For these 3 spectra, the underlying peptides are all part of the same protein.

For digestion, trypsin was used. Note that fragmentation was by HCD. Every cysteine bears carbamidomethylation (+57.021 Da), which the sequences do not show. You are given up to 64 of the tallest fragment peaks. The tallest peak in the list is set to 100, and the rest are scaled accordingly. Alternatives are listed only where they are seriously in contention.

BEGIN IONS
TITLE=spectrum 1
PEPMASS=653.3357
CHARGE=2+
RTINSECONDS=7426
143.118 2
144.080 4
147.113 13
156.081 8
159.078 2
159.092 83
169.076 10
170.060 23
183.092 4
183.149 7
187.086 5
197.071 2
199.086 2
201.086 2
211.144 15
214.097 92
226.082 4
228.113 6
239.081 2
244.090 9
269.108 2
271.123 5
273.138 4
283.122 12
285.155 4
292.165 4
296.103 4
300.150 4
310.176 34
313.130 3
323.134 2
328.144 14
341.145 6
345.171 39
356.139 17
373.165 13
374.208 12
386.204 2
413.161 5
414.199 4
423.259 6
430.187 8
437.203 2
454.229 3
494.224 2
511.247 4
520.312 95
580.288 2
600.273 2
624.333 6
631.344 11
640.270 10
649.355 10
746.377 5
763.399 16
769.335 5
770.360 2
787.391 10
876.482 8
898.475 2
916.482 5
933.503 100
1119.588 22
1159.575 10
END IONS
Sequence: WWGLNEPLYK
Posterior probability: 0.99
Annotated peaks:
mz,ion
147.11,y1
310.18,y2
423.26,y3
520.31,y4
649.36,y5
763.40,y6
876.48,y7
933.50,y8
1119.59,y9
373.17,b2
430.19,b3
292.17,y2-H2O
631.34,y5-H2O
746.38,y6-NH3
916.48,y8-NH3
769.34,b6-NH3
345.17,a2
183.15,internal PL-CO
211.14,internal PL
285.16,internal GLN
323.13,internal NEP-H2O
341.15,internal NEP
374.21,internal PLY
414.20,internal GLNE
454.23,internal LNEP
159.09,imm W

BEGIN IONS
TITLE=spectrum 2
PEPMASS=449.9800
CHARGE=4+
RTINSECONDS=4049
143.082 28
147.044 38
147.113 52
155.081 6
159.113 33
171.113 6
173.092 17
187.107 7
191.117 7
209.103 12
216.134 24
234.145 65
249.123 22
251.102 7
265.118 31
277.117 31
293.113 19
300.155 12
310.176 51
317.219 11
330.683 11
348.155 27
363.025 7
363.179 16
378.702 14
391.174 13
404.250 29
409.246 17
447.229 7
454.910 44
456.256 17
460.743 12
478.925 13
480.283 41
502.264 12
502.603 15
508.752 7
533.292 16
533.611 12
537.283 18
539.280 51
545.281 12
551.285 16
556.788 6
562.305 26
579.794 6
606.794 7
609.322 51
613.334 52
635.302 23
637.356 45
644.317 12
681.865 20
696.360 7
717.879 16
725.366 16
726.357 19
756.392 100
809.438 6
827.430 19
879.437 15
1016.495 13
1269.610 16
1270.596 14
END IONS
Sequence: YEAAHLRPYYEGLSK
Posterior probability: 0.99
Annotated peaks:
mz,ion
147.11,y1
234.15,y2
404.25,y4
533.29,y5
696.36,y6
556.79,y9^2
613.33,y10^2
681.87,y11^2
454.91,y11^3
502.26,y13^3
545.28,y14^3
293.11,b2
551.29,b9^2
216.13,y2-H2O
460.74,b8-H2O^2
265.12,a2
300.16,internal EGL
502.60,y13^3+i

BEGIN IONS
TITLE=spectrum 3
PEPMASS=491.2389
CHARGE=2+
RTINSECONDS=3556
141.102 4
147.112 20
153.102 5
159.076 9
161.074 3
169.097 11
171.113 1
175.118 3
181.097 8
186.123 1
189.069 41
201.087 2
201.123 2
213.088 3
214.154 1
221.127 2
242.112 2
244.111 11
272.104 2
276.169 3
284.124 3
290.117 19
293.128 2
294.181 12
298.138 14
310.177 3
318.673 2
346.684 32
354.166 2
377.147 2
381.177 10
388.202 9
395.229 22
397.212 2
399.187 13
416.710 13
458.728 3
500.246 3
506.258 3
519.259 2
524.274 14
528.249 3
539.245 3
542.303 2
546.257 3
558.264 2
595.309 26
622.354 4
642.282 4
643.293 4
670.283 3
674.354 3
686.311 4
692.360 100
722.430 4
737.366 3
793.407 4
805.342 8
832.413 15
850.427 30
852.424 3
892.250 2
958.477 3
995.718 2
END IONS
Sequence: MGTPAETFK
Posterior probability: 0.99
Annotated peaks:
mz,ion
147.11,y1
294.18,y2
395.23,y3
524.27,y4
595.31,y5
692.36,y6
346.68,y6^2
793.41,y7
397.21,y7^2
850.43,y8
189.07,b2
290.12,b3
276.17,y2-H2O
506.26,y4-H2O
674.35,y6-H2O
388.20,y7-H2O^2
832.41,y8-H2O
416.71,y8-H2O^2
272.10,b3-H2O
670.28,b7-H2O
161.07,a2
141.10,internal PA-CO
159.08,internal GT
169.10,internal PA
201.09,internal AE
298.14,internal PAE
399.19,internal TPAE
546.26,internal PAETF

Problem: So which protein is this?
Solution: Peptide ABC transporter substrate-binding protein (B9G79_16565, A0A1Z3NDN3, Bdellovibrio bacteriovorus).

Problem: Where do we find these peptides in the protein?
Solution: YEAAHLRPYYEGLSK (74-88), WWGLNEPLYK (161-170), MGTPAETFK (467-475).

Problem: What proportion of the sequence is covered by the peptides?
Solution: 7% of the protein: 34 of 488 residues.